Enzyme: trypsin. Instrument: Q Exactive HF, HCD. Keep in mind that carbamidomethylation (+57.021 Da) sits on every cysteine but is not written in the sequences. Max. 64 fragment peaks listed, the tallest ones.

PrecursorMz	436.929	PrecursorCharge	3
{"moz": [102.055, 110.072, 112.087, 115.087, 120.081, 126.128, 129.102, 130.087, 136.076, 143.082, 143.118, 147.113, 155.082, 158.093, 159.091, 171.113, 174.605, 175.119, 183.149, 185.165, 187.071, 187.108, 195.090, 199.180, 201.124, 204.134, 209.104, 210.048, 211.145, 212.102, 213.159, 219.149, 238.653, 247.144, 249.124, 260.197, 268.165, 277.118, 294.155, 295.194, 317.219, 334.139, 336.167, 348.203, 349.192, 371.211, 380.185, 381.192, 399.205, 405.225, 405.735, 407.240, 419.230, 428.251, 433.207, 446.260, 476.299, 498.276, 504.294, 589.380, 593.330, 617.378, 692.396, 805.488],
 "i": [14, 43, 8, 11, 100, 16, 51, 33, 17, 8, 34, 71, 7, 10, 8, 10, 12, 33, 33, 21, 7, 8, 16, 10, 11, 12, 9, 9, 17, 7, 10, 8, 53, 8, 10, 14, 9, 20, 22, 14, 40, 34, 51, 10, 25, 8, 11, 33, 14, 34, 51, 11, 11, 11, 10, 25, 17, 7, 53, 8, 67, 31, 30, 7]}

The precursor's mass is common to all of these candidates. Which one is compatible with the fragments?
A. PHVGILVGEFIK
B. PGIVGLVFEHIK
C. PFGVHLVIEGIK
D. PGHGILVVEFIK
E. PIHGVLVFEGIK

The answer is E.

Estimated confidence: very strong
Marked peaks:
- immonium E, 102.055
- immonium H, 110.072
- immonium F, 120.081
- y1-H2O+, 129.102
- y1-NH3+, 130.087
- internal GI-CO, 143.118
- y1+, 147.113
- internal GI, 171.113
- b3++, 174.605
- a2+, 183.149
- internal VL-CO, 185.165
- internal EG, 187.071
- internal HG, 195.090
- b2+, 211.145
- internal VL, 213.159
- internal VF-CO, 219.149
- internal VF, 247.144
- internal FE-CO, 249.124
- y2+, 260.197
- internal FE, 277.118
- internal HGV, 294.155
- y3+, 317.219
- internal FEG, 334.139
- b3+, 348.203
- b4+, 405.225
- internal IHGV, 407.240
- y4-H2O+, 428.251
- internal VFEG, 433.207
- y4+, 446.260
- a5+, 476.299
- b5+, 504.294
- a6+, 589.380
- y5+, 593.330
- b6+, 617.378
- y6+, 692.396
- y7+, 805.488